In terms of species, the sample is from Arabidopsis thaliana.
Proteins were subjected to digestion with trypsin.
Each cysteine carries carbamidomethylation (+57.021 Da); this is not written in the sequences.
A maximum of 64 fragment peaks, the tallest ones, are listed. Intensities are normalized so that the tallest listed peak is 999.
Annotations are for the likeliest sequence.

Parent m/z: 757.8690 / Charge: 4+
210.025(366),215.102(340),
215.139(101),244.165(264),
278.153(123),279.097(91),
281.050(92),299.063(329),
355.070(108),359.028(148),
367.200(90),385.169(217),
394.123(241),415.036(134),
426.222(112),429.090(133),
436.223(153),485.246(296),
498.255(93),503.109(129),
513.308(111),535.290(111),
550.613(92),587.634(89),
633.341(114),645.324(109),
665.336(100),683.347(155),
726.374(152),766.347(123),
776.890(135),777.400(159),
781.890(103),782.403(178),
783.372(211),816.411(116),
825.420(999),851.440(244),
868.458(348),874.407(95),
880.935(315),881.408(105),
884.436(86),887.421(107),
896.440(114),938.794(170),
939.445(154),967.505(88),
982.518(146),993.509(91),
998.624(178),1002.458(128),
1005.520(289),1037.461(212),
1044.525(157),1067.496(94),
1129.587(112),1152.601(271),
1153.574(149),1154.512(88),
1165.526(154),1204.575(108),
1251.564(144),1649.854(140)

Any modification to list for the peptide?
The answer is no.

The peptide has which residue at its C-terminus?
That is lysine (K).

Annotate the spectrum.
y2 +MK = 278.153, y4 +GT = 436.223, y5 +V = 535.290, y8 +SFV = 868.458, y9 +H = 1005.520, y10 +F = 1152.601, y11++ +I = 633.341, y13++ +AD = 726.374, y14++ +T = 776.890, y15 +P = 1649.854, y15++ = 825.420, y15+++ = 550.613, y18++ +GVQ = 967.505, y18+++ = 645.324, y24+++ = 884.436, y25+++ +Y = 938.794, b2 +DV = 215.102, b11 = 1251.564, y8-NH3 = 851.440, y8-NH3++ = 426.222, y15-H2O++ = 816.411, y16-NH3++ = 880.935, internal YD = 279.097, internal PTAD = 385.169, internal YDD = 394.123, internal PTADI = 498.255

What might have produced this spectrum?
- DVYDDMKLDGVQPTADIFHSFVVGTMK | high